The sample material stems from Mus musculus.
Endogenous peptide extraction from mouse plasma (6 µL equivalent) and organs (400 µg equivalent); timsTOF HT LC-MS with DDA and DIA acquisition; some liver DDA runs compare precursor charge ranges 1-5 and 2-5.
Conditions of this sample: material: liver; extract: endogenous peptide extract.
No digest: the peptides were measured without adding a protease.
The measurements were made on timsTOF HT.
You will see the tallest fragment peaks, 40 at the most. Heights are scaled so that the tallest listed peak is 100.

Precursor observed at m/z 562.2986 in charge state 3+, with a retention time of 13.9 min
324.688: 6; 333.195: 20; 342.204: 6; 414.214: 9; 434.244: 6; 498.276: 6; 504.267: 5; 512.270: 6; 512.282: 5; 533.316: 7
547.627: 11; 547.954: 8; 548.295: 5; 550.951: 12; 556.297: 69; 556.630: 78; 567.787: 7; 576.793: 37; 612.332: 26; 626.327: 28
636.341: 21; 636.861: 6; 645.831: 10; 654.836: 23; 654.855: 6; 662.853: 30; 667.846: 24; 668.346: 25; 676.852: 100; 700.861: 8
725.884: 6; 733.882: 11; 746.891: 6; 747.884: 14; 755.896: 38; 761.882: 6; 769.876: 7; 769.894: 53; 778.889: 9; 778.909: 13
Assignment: QRELRPNEEVTWK
Match probability: 99%
Modified residues: none
Elemental formula: C73H117N23O23
Calculated monoisotopic mass: 1683.8693 Da
Share of listed intensity explained: 67%
Backbone bonds with an ion: 9 of 12
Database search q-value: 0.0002
Protein match: NADH dehydrogenase [ubiquinone] 1 beta subcomplex subunit 1 (Ndufb1, P0DN34)
Taxon: Mus musculus
Measured neutral mass: 1683.874 Da
Ions assigned:
333.195  y2
342.204  b5++
414.214  b3
434.244  y3
512.270  b8++
533.316  y4
556.297  p-H2O+++
556.630  p-NH3+++
567.787  b9-H2O++
576.793  b9++
626.327  b10++
636.341  y10++
667.846  b11-H2O++
668.346  b11-NH3++
676.852  b11++
700.861  y11++
769.894  b12++
778.909  y12++